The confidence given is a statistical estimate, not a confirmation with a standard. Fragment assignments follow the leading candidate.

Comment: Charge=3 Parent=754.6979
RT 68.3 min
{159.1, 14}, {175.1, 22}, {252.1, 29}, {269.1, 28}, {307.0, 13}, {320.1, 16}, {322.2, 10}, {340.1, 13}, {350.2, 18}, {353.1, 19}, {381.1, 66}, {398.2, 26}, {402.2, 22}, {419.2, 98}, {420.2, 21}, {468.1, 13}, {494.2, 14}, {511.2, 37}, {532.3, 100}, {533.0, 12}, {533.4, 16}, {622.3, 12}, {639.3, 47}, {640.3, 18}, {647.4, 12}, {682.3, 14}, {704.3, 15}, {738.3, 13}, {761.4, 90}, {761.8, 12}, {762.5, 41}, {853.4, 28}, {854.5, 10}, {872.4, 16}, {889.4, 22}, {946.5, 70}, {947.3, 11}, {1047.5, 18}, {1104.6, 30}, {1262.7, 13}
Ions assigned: 175.1 y1 +R; 322.2 y2 +F; 419.2 y3 +P; 532.3 y4 +I; 647.4 y5 +D; 704.3 y6 +G; 761.4 y7 +G; 889.4 y8 +Q; 946.5 y9 +G; 1047.5 y10 +T; 1104.6 y11 +G; 1262.7 y13 +GT; 269.1 b2 +[Carbamidomethyl]-NP; 398.2 b3 +E; 511.2 b4 +L; 639.3 b5 +Q; 320.1 b5++; 738.3 b6 +V; 853.4 b7 +D; 402.2 y3-NH3; 872.4 y8-NH3; 252.1 b2-NH3; 494.2 b4-NH3; 622.3 b5-NH3; 381.1 b3-NH3 or y7++; 420.2 y3 13C; 640.3 b5 13C; 854.5 b7 13C; 947.3 y9 13C
Peptide call: [Carbamidomethyl]-NPELQVDFGTGTGQGGDIPFR (0.55)
Measured neutral mass: 2261.072 Da

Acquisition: Enzyme used for proteolysis: trypsin. Ion dissociation was performed by HCD. Fragment masses are of low resolution, good to about 0.5 m/z.